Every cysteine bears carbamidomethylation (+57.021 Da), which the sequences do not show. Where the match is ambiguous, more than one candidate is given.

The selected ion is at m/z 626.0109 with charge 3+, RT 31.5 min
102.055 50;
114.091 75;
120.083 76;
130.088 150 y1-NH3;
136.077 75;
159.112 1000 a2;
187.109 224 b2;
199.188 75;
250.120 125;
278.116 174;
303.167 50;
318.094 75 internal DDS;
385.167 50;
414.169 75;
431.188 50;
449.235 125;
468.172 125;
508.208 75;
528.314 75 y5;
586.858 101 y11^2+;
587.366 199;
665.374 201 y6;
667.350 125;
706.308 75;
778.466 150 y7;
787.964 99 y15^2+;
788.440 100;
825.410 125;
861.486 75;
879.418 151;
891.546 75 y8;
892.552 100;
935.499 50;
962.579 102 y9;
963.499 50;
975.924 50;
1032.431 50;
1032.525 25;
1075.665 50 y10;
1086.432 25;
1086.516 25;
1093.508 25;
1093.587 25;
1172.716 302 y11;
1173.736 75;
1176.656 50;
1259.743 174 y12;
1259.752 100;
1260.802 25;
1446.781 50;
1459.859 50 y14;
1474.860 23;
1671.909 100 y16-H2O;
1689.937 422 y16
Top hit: SVDDSISPLAILHGINPK [0.99]
PTMs: none
Mass error: +0.4 ppm
Explained intensity: 55%
Cleavages seen: 11 of 17
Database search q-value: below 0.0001
Precursor neutral mass: 1875.011 Da

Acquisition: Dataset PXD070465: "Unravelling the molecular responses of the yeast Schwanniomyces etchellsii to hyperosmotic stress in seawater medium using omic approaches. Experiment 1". The sample: organism: Schwanniomyces etchellsii; strain: CECT 11406; material: yeast cells. Digest: trypsin. Acquired on TripleTOF 6600+.